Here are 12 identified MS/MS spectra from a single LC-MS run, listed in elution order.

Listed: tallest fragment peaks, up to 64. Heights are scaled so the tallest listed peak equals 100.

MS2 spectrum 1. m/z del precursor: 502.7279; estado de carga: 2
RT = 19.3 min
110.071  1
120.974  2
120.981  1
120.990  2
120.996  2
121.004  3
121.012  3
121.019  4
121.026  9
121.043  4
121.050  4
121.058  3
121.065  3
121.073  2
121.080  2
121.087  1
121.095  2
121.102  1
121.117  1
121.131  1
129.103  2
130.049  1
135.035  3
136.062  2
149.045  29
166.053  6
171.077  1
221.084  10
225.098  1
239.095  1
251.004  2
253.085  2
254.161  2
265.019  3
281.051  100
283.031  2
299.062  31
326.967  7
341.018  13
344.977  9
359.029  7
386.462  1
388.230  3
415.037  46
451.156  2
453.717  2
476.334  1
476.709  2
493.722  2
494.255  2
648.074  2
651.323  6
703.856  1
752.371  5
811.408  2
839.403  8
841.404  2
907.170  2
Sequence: RPPGQDTSM[Oxidation]
P(correct): 90%
PTMs: oxidation on M9
Elemental formula: C39H65N13O16S
Precursor mass error: +1.9 ppm
Intensity explained: 8%
Bonds covered: 4 of 8
Protein: Liprin-beta-1 (PPFIBP1, Q86W92)
Residues the ladder does not order: R1-P2, P3-D6
Fragment assignments: 166.053 is y1; 253.085 is y2; 254.161 is b2; 651.323 is b6; 752.371 is b7; 839.403 is b8; 811.408 is a8; 493.722 is precursor-18^2+

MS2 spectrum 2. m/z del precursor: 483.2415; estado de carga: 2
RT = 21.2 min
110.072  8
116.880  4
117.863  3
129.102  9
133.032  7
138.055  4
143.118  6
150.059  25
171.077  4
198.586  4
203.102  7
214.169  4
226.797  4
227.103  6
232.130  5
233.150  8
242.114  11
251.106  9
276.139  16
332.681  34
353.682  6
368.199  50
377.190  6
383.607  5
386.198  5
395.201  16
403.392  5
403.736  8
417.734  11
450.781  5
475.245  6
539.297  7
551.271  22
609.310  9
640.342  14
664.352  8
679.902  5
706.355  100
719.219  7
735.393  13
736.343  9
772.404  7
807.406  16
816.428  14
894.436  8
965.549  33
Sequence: ASTPRTTTM
P(correct): 99%
PTMs: none
Elemental formula: C38H68N12O15S
Precursor mass error: +3.8 ppm
Intensity explained: 38%
Bonds covered: 6 of 8
Protein: Calcium-transporting ATPase type 2C member 2 (ATP2C2, O75185)
Residues the ladder does not order: R5-T7
Fragment assignments: 150.059 is y1; 251.106 is y2; 609.310 is y5; 706.355 is y6; 353.682 is y6^2+; 807.406 is y7; 894.436 is y8; 816.428 is b8; 395.201 is y7-18^2+; 242.114 is b3-18; 232.130 is a3

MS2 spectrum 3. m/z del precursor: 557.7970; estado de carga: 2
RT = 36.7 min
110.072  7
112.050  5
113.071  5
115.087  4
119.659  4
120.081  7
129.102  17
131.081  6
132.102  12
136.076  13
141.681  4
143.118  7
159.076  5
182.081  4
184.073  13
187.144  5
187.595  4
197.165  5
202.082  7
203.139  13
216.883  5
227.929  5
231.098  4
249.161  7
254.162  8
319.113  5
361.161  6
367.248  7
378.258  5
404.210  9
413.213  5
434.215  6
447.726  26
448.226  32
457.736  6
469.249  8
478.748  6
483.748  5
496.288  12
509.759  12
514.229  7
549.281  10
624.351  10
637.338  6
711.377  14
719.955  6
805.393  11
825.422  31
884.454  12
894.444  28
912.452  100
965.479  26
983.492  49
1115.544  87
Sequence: RPLEQSNSAL
P(correct): 99%
PTMs: none
Elemental formula: C46H79N15O17
Precursor mass error: +1.4 ppm
Intensity explained: 60%
Bonds covered: 8 of 9
Protein: 1-phosphatidylinositol 4,5-bisphosphate phosphodiesterase beta-3 (PLCB3, Q01970)
Residues the ladder does not order: R1-P2
Fragment assignments: 132.102 is y1; 203.139 is y2; 404.210 is y4; 254.162 is b2; 367.248 is b3; 496.288 is b4; 624.351 is b5; 711.377 is b6; 825.422 is b7; 413.213 is b7^2+; 912.452 is b8; 983.492 is b9; 894.444 is b8-18; 447.726 is b8-18^2+; 448.226 is b8-17^2+; 965.479 is b9-18; 884.454 is a8; 549.281 is precursor-17^2+; 131.081 is SA-28 internal; 159.076 is SA internal; 184.073 is SN-18 internal; 202.082 is SN internal

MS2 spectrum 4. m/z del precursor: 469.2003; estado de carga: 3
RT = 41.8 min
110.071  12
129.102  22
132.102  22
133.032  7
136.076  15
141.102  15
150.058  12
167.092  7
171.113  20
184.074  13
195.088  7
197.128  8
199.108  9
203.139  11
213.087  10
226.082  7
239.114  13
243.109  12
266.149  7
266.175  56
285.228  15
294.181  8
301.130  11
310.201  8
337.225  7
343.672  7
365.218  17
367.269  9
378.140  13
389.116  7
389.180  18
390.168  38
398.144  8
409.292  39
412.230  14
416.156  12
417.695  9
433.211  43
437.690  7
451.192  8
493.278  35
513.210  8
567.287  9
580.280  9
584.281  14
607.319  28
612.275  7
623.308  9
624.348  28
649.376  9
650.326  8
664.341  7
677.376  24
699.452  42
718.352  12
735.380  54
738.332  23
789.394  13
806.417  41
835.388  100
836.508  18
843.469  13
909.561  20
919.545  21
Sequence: YHDPVYEHNTM
P(correct): 90%
PTMs: none
Elemental formula: C62H84N16O20S
Precursor mass error: +1.6 ppm
Intensity explained: 9%
Bonds covered: 5 of 10
Protein: ETS translocation variant 1 (ETV1, P50549)
Residues the ladder does not order: Y1-H2, Y6-T10
Fragment assignments: 150.058 is y1; 301.130 is b2; 416.156 is b3; 513.210 is b4; 612.275 is b5; 398.144 is b3-18; 584.281 is a5; 110.071 is imm(H); 136.076 is imm(Y)
Likely interfering peptide: APPVQNQAL, 2+, precursor 469.26. Ions: 132.102 is y1; 203.139 is y2; 266.149 is b3; 365.218 is b4; 493.278 is b5; 607.319 is b6; 735.380 is b7; 806.417 is b8

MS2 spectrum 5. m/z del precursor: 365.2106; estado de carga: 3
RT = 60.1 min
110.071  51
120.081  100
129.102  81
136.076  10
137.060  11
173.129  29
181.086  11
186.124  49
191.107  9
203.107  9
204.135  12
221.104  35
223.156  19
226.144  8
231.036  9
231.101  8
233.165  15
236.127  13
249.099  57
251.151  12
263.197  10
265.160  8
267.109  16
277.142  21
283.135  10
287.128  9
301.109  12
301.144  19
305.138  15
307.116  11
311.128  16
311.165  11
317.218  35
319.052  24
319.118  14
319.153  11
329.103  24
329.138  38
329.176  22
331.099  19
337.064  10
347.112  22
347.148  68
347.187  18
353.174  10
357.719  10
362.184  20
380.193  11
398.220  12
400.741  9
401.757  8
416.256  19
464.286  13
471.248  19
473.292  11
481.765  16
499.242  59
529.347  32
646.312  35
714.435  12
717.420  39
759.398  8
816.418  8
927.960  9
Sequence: EHIHFIGKI
P(correct): 99%
PTMs: none
Elemental formula: C52H80N14O12
Precursor mass error: +1.8 ppm
Intensity explained: 33%
Bonds covered: 4 of 8
Protein: Ectonucleoside triphosphate diphosphohydrolase 1 (ENTPD1, P49961)
Residues the ladder does not order: E1-H2, H4-I6, G7-K8
Fragment assignments: 317.218 is y3; 714.435 is y6; 357.719 is y6^2+; 267.109 is b2; 380.193 is b3; 481.765 is b8^2+; 249.099 is b2-18; 362.184 is b3-18; 499.242 is b4-18; 646.312 is b5-18; 759.398 is b6-18; 816.418 is b7-18; 398.220 is IHF internal; 110.071 is imm(H); 120.081 is imm(F)

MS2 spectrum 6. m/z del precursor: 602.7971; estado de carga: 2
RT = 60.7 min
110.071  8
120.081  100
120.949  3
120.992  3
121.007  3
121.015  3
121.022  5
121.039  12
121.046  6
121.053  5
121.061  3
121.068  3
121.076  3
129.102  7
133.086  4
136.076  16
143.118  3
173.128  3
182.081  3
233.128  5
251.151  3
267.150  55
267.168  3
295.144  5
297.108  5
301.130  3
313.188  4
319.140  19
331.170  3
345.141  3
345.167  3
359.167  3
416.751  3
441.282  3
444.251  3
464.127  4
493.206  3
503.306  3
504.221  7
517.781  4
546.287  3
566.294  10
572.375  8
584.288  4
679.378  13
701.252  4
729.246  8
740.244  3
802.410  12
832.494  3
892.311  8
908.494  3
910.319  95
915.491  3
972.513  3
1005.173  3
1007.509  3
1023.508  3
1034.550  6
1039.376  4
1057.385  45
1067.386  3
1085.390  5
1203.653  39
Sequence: HISEVITQDY
P(correct): 90%
PTMs: none
Elemental formula: C53H81N13O19
Precursor mass error: +2.1 ppm
Intensity explained: 10%
Bonds covered: 5 of 9
Protein: Nuclear receptor corepressor 2 (NCOR2, Q9Y618)
Residues the ladder does not order: H1-I2, S3-V5, T7-Q8
Fragment assignments: 182.081 is y1; 297.108 is y2; 251.151 is b2; 566.294 is b5; 679.378 is b6; 908.494 is b8; 1023.508 is b9; 110.071 is imm(H); 136.076 is imm(Y)

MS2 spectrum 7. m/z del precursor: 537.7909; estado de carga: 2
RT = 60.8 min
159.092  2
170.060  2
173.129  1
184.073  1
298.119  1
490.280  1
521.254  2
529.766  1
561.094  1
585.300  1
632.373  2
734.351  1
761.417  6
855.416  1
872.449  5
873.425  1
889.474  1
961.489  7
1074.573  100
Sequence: ALRDEMRAL
P(correct): 90%
PTMs: none
Elemental formula: C44H79N15O14S
Precursor mass error: +1.9 ppm
Intensity explained: 80%
Bonds covered: 3 of 8
Protein: SH3 domain-binding glutamic acid-rich-like protein 3 (SH3BGRL3, Q9H299)
Residues the ladder does not order: A1-R3, D4-E5, M6-R7, A8-L9
Fragment assignments: 490.280 is y4; 734.351 is y6; 585.300 is b5; 872.449 is b7; 873.425 is y7-17; 855.416 is b7-17; 1074.573 is precursor

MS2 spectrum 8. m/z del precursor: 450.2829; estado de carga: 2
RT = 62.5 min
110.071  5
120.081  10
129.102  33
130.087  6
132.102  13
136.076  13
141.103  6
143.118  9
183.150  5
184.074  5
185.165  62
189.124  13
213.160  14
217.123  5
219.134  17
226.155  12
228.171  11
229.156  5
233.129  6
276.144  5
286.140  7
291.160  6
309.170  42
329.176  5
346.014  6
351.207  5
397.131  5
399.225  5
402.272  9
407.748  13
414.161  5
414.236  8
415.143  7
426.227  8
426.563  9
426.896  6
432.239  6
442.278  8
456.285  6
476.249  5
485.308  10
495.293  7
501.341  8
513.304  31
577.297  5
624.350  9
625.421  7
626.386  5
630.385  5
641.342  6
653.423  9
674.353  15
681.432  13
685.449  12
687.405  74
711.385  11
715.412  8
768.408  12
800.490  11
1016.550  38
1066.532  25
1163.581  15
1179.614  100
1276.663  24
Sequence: VLGEVKVGV
P(correct): 99%
PTMs: none
Elemental formula: C41H74N10O12
Precursor mass error: +2.8 ppm
Intensity explained: 24%
Bonds covered: 6 of 8
Protein: Adenylosuccinate synthetase isozyme 1 (ADSS1, Q8N142)
Residues the ladder does not order: V7-V9
Fragment assignments: 402.272 is y4; 501.341 is y5; 630.385 is y6; 687.405 is y7; 800.490 is y8; 213.160 is b2; 399.225 is b4; 626.386 is b6; 185.165 is a2; 286.140 is GEV internal; 414.236 is GEVK internal; 456.285 is EVKV internal

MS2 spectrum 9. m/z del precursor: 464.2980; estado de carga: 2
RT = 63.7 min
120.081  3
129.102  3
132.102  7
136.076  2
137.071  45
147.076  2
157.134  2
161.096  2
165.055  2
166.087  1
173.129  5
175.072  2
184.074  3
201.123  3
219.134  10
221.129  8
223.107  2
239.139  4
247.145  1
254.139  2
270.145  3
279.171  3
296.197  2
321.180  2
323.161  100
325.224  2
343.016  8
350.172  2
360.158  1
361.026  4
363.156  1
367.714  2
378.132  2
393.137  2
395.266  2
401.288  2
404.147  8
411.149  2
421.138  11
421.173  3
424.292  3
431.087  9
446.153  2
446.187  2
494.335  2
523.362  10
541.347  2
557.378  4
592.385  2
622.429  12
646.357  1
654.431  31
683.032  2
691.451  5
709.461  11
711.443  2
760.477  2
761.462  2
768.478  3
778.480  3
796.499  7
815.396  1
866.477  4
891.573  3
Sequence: KPVVVVSSL
P(correct): 99%
PTMs: none
Elemental formula: C43H78N10O12
Precursor mass error: +1.5 ppm
Intensity explained: 18%
Bonds covered: 6 of 8
Protein: Integrator complex subunit 1 (INTS1, Q8N201)
Residues the ladder does not order: K1-V3
Fragment assignments: 132.102 is y1; 219.134 is y2; 325.224 is b3; 424.292 is b4; 523.362 is b5; 622.429 is b6; 709.461 is b7; 796.499 is b8; 201.123 is y2-18; 691.451 is b7-18; 778.480 is b8-18

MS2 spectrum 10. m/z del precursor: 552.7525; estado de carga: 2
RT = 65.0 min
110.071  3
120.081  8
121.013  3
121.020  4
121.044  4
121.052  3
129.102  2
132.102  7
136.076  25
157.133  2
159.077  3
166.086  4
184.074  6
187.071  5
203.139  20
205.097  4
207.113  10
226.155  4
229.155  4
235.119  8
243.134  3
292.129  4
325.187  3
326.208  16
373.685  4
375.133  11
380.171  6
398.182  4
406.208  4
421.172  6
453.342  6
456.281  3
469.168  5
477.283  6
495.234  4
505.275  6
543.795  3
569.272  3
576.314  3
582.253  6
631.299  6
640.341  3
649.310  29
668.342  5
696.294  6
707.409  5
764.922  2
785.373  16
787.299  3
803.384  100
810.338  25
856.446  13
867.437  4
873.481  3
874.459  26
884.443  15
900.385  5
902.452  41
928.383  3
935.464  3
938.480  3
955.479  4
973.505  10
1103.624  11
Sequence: SHDEINNYL
P(correct): 90%
PTMs: none
Elemental formula: C47H69N13O18
Precursor mass error: +1.9 ppm
Intensity explained: 13%
Bonds covered: 5 of 8
Protein: Golgin subfamily B member 1 (GOLGB1, Q14789)
Residues the ladder does not order: S1-E4
Fragment assignments: 132.102 is y1; 469.168 is b4; 582.253 is b5; 696.294 is b6; 810.338 is b7; 110.071 is imm(H); 136.076 is imm(Y)
Likely interfering peptide: HPYPPGPGVAL, 2+, precursor 552.80. Ions: 203.139 is y2; 235.119 is b2; 398.182 is b3; 456.281 is y5; 495.234 is b4; 649.310 is b6; 707.409 is y8; 803.384 is b8; 902.452 is b9

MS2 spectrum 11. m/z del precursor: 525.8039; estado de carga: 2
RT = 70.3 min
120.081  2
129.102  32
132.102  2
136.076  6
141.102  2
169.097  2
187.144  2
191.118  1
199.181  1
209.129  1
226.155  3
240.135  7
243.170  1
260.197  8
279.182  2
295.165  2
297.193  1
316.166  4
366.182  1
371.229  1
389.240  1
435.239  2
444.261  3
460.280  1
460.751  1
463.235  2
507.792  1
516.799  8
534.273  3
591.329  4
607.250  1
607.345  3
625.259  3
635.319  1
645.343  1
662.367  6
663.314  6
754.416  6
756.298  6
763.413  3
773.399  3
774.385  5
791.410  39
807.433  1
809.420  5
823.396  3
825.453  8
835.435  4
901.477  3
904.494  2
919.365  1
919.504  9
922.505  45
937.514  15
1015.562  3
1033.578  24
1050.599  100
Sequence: KPAFFAEKL
P(correct): 99%
PTMs: none
Elemental formula: C52H79N11O12
Precursor mass error: +2.2 ppm
Intensity explained: 70%
Bonds covered: 8 of 8
Protein: Annexin A1 (ANXA1, P04083)
Residues the ladder does not order: none
Fragment assignments: 132.102 is y1; 260.197 is y2; 389.240 is y3; 460.280 is y4; 607.345 is y5; 754.416 is y6; 825.453 is y7; 922.505 is y8; 226.155 is b2; 297.193 is b3; 444.261 is b4; 591.329 is b5; 662.367 is b6; 791.410 is b7; 919.504 is b8; 243.170 is y2-17; 371.229 is y3-18; 904.494 is y8-18; 209.129 is b2-17; 279.182 is b3-18; 645.343 is b6-17; 773.399 is b7-18; 774.385 is b7-17; 763.413 is a7; 516.799 is precursor-18^2+; 1050.599 is precursor; 141.102 is PA-28 internal; 169.097 is PA internal; 316.166 is PAF internal; 366.182 is AFF internal; 463.235 is PAFF internal; 534.273 is PAFFA internal; 663.314 is PAFFAE internal; 120.081 is imm(F)

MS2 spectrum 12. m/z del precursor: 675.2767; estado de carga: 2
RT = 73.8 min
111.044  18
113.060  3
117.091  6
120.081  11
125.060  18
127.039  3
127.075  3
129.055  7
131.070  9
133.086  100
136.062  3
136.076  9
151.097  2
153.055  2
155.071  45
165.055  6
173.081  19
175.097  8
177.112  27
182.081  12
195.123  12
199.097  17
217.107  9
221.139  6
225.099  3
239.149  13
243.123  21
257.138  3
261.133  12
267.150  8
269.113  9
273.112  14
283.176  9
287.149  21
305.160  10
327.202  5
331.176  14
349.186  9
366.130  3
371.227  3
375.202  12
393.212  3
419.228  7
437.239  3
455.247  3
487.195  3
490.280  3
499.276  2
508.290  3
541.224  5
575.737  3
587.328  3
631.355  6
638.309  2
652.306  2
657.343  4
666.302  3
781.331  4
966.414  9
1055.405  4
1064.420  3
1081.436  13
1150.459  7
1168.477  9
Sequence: FFSHFDGQDSY
P(correct): 99%
PTMs: none
Elemental formula: C63H76N14O20
Precursor mass error: +2.1 ppm
Intensity explained: 18%
Bonds covered: 6 of 10
Protein: Mitogen-activated protein kinase kinase kinase 20 (MAP3K20, Q9NYL2)
Residues the ladder does not order: S3-F5, G7-Q8
Fragment assignments: 182.081 is y1; 269.113 is y2; 1055.405 is y9; 666.302 is b5; 781.331 is b6; 966.414 is b8; 1081.436 is b9; 541.224 is b9^2+; 1168.477 is b10; 366.130 is y3-18; 1064.420 is b9-17; 1150.459 is b10-18; 575.737 is b10-18^2+; 267.150 is a2; 638.309 is a5; 120.081 is imm(F); 136.076 is imm(Y)

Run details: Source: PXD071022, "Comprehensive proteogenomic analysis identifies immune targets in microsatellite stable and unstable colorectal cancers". Sample organism: Homo sapiens. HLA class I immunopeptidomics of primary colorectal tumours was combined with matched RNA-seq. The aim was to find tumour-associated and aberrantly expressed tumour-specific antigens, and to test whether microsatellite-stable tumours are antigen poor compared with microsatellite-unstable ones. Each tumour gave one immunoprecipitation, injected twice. Sample conditions: material: primary tumor tissue (colon); clinical group: colorectal adenocarcinoma; extract: HLA class I peptides (W6/32 immunoprecipitation). No protease digestion was performed before the peptides were measured. Instrument of acquisition: Orbitrap Ascend.